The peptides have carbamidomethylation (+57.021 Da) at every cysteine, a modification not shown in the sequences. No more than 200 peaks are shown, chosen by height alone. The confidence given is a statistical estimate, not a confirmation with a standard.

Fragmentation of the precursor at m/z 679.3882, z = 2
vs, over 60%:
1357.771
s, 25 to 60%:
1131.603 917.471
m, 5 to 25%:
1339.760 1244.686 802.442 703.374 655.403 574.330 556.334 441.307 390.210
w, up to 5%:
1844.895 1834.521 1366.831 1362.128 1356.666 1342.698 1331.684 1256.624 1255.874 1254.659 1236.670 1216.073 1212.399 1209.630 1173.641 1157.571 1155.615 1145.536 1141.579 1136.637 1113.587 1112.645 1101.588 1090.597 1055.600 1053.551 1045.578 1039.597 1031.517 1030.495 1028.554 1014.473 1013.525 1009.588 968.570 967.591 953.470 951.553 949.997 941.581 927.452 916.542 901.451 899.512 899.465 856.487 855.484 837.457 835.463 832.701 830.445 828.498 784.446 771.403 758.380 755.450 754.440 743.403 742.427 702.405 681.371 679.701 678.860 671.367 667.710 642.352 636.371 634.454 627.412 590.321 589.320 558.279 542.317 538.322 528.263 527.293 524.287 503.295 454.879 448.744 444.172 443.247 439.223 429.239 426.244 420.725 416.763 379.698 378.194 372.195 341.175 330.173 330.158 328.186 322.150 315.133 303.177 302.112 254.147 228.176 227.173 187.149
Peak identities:
y2: 303.177
y3: 390.210
y4: 503.295
y5: 574.330
y6: 703.374
y7: 802.442
y8: 917.471
y9: 1131.603
y10: 1244.686
b2: 227.173
b3: 441.307
b4: 556.334
b5: 655.403
b6: 784.446
b7: 855.484
b8: 968.570
b9: 1055.600
y3-H2O: 372.195
y8-H2O: 899.465
y9-H2O: 1113.587
b4-H2O: 538.322
a5: 627.412
parent: 1357.771
int LK[hydroxyisobutyryl]DV: 542.317
int K[hydroxyisobutyryl]DVE: 558.279
Sequences that fit:
- LLK[hydroxyisobutyryl]DVEALSQR | probable, 90%
Formula: C59H104N16O20
Calculated monoisotopic mass: 1356.7613 Da
Share of listed intensity explained: 82%
Bonds covered: 9 of 10
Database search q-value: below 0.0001
Source protein: Myosin-10 (Myh10, Q61879)
Order taken from the database: Q10-R11

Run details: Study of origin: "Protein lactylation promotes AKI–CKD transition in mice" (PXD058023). The sample comes from Mus musculus. Conditions of this sample: material: kidney. The peptides result from digestion with trypsin. The instrument used was timsTOF Pro. These are deconvoluted peaks, so an ion of higher charge, the precursor included, can appear at its 1+ m/z.